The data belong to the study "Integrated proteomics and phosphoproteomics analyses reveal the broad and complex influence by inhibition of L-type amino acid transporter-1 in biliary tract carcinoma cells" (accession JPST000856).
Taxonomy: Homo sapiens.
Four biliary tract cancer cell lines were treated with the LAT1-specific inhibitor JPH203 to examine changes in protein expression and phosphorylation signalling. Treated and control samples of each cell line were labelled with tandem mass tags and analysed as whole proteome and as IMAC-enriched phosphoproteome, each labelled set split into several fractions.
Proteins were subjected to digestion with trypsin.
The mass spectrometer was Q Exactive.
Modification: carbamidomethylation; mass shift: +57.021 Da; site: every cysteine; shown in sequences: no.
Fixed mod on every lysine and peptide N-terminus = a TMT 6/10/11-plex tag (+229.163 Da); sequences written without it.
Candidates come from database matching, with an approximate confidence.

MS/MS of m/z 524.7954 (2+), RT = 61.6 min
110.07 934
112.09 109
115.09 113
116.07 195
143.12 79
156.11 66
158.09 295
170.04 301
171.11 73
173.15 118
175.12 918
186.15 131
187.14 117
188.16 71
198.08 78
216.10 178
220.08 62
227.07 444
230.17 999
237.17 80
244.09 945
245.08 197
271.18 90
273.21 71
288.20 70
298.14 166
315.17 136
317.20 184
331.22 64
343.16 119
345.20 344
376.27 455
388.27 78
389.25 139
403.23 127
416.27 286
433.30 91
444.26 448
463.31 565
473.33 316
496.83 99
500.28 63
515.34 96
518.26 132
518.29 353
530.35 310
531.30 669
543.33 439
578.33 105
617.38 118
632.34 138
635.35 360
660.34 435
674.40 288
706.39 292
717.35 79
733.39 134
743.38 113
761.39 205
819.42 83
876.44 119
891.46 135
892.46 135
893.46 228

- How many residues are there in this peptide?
  7 residues.

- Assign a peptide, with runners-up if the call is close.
  SVDETLR
Confidence in the match: 99%
Other contenders: none in contention

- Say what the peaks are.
  230.17 tag ion, 175.12 y1, 531.30 b3, 660.34 b4, 518.29 y4, 158.09 y1-NH3, 416.27 b2, 761.39 b5, 317.20 b1, 389.25 y3, 632.34 a4, 733.39 a5, 743.38 b5-H2O, 112.09 R-NH3 immonium, 271.18 y2-NH3, 388.27 a2, 288.20 y2, 500.28 y4-H2O